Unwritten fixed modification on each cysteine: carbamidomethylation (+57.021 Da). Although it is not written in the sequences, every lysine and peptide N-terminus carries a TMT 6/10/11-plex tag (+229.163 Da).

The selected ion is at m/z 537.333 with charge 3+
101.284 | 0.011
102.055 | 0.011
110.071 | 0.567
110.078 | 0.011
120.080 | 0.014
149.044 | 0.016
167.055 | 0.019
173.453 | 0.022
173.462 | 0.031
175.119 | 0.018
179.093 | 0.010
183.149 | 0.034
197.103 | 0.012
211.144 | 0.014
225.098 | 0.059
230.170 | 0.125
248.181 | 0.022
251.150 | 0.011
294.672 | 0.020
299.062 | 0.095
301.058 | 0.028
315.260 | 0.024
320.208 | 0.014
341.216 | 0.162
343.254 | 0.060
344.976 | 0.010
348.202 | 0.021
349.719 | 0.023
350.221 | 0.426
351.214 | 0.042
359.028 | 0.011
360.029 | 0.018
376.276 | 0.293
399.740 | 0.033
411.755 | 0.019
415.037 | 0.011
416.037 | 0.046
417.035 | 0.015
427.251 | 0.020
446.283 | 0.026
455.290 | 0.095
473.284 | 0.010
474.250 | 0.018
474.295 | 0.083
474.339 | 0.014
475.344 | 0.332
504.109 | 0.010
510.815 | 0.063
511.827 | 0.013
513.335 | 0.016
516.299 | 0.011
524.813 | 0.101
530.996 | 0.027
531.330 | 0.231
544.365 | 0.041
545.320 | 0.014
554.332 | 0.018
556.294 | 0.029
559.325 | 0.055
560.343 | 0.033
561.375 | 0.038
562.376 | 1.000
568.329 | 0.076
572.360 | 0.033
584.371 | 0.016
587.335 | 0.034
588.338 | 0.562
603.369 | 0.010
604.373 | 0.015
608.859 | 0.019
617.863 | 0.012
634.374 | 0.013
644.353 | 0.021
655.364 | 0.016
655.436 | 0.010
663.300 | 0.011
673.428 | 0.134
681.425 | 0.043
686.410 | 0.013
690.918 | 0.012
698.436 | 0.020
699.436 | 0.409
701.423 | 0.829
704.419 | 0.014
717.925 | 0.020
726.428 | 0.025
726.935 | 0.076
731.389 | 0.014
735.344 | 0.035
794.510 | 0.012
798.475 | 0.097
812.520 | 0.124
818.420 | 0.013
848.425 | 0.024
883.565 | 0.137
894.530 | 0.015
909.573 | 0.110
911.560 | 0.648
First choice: LMNLPLHSVK (prob. 99%)
Modifications: only the fixed ones
Bond coverage: 9 of 9
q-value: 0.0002
Protein: Protein Niban 1 (NIBAN1, Q9BZQ8)
Taxon: Homo sapiens
Residues whose order the peaks leave open: none
Marked peaks: immonium H = 110.071; internal LP-CO = 183.149; internal HS-CO = 197.103; internal LP = 211.144; internal HS = 225.098; whole tag = 230.170; internal LH = 251.150; a_1 = 315.260; y_4-H2O^2+ = 341.216; b_1 = 343.254; internal PLH = 348.202; y_4^2+ = 350.221; y_1 = 376.276; y_6-H2O^2+ = 446.283; y_6^2+ = 455.290; b_2 = 474.295; y_2 = 475.344; y_7^2+ = 511.827; b_7-NH3^2+ = 516.299; b_7^2+ = 524.813; precursor-H2O^3+ = 531.330; y_3-H2O = 544.365; b_8-H2O^2+ = 559.325; a_3 = 560.343; y_3 = 562.376; b_8^2+ = 568.329; b_3 = 588.338; b_9-H2O^2+ = 608.859; b_9^2+ = 617.863; y_9^2+ = 634.374; a_4 = 673.428; y_4-H2O = 681.425; y_4 = 699.436; b_4 = 701.423; y_5-H2O = 794.510; b_5 = 798.475; y_5 = 812.520; a_6 = 883.565; b_6-NH3 = 894.530; y_6 = 909.573; b_6 = 911.560

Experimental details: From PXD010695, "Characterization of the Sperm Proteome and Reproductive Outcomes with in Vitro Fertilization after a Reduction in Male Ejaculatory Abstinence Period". Sample origin: Homo sapiens. The sample: material: sperm from semen; clinical group: normal. Cleaved with trypsin. Instrument and fragmentation method: Orbitrap Fusion, HCD.